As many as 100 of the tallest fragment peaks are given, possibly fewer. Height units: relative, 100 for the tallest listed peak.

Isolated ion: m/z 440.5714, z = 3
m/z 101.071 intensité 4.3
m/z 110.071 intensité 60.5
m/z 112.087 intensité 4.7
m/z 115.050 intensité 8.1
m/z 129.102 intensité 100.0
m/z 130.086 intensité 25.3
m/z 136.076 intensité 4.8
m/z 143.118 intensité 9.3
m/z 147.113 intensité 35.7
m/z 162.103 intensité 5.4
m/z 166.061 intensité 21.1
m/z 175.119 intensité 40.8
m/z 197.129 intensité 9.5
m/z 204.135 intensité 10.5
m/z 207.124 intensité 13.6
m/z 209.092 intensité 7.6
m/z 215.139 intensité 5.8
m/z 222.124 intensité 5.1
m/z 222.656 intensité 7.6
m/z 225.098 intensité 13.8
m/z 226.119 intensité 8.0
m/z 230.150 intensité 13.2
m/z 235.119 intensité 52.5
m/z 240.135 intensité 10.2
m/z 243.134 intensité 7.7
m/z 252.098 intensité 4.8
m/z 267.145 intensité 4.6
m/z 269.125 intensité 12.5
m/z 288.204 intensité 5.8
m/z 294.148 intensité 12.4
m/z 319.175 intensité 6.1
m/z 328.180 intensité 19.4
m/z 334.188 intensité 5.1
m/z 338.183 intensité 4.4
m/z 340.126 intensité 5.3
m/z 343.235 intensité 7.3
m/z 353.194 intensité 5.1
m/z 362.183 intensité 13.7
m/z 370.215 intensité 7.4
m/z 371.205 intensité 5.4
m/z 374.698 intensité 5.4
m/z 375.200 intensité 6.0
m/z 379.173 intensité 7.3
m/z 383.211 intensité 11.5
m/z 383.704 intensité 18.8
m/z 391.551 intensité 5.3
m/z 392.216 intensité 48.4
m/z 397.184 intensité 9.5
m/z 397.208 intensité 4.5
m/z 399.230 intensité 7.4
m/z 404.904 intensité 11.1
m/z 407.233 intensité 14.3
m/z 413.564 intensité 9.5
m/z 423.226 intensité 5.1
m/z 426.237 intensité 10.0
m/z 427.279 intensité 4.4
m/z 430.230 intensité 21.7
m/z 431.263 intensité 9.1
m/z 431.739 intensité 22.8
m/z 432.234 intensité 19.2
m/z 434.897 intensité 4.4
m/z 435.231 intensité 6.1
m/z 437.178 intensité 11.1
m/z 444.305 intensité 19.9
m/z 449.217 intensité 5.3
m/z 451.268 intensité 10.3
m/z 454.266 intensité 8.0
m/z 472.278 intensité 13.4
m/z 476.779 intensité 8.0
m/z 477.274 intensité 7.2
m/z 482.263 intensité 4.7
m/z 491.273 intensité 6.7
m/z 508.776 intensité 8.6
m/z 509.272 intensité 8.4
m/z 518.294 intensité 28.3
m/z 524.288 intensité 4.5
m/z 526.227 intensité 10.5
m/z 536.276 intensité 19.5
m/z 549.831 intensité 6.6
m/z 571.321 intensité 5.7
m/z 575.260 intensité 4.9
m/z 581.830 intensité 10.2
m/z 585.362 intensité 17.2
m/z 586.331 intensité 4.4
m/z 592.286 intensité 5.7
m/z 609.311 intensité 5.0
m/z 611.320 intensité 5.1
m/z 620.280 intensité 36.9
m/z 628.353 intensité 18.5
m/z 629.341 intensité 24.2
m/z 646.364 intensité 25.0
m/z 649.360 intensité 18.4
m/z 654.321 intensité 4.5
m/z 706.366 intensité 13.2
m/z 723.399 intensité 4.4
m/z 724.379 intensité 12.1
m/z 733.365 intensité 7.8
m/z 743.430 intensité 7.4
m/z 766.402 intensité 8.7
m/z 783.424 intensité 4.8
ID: [+42.0106]-NKQEKLELM[+15.9949]K picked at isotope +1 (prob. 50%); alternatively [+42.0106]-N[+0.9840]KQEKLELM[+15.9949]K (prob. 40%)
Precursor neutral mass: 1318.692 Da (M+1 peak)
Ion assignments under the best match:
  101.071 imm(Q)
  129.102 y1-H2O
  130.086 y1-NH3
  147.113 y1
  230.150 y2-CH4SO
  267.145 b2-H2O
  294.148 y2
  343.235 y3-CH4SO
  383.704 b6-NH3²⁺
  407.233 y3
  472.278 y4-CH4SO
  508.776 y8-H2O²⁺
  509.272 y8-NH3²⁺
  536.276 y4
  549.831 y9-CH4SO²⁺
  581.830 y9²⁺
  585.362 y5-CH4SO
  649.360 y5

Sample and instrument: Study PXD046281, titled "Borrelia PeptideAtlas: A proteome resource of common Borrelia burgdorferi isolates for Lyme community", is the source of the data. This sample is of Borreliella burgdorferi origin.